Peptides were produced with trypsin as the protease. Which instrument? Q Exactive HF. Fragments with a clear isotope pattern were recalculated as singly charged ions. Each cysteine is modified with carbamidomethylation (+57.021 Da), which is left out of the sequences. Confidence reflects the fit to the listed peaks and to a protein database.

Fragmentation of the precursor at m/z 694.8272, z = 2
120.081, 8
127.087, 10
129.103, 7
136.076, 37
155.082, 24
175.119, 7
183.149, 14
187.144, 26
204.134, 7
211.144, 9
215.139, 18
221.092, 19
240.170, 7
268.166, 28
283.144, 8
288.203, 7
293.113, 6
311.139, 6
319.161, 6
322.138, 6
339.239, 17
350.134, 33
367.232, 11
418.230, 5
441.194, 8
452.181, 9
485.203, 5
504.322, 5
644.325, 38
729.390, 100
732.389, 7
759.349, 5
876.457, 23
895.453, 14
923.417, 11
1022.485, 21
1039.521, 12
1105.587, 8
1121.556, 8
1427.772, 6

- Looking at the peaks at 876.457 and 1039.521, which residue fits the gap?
  The difference is 163.064, which corresponds to tyrosine (Y), residue mass 163.063.

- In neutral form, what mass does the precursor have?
  Mass (neutral) 1387.640 Da, computed as (m/z − 1.00728) × 2.

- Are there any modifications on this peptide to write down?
  No reportable modification.

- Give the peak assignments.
  immonium F at 120.081; internal PG-CO at 127.087; immonium Y at 136.076; internal PG at 155.082; y1 at 175.119; b2 at 221.092; internal YF-CO at 283.144; y2 at 288.203; internal EY at 293.113; internal YF at 311.139; a3 at 322.138; b3 at 350.134; y7 at 729.390; y8 at 876.457; y9-NH3 at 1022.485; y9 at 1039.521

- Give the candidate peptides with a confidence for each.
  YGEYFPGTGELR
How sure: 0.99
Not ruled out: none in contention